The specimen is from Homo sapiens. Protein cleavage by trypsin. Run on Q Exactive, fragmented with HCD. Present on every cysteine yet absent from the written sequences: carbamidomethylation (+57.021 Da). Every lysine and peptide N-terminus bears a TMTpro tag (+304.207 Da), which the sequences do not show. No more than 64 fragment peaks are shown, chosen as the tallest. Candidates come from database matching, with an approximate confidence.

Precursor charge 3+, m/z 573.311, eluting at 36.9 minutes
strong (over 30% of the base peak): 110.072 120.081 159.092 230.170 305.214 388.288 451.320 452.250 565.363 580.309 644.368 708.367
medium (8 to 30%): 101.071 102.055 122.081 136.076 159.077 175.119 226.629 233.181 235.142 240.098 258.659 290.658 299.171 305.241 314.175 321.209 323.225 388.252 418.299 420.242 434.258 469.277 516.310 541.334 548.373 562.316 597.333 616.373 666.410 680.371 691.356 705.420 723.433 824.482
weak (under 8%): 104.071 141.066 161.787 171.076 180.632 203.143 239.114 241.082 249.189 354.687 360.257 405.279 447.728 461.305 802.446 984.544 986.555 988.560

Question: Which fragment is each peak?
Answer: immonium Q (101.071) | immonium W (159.092) | intact tag (305.214) | y1 (451.320) | b1 (452.250) | b2-CH4SO (516.310) | y2 (565.363) | b2 (580.309) | b3-CH4SO (644.368) | y3 (666.410) | a3 (680.371) | y4-H2O (705.420) | b3 (708.367) | y4 (723.433) | y5 (824.482)

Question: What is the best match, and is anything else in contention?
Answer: M(+15.99)QQWTGTNK
Est. probability: 0.99

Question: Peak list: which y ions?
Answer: y1, y2, y3, y4 and y5.

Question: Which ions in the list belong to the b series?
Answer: b1, b2 and b3.

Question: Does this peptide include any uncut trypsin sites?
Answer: No, none.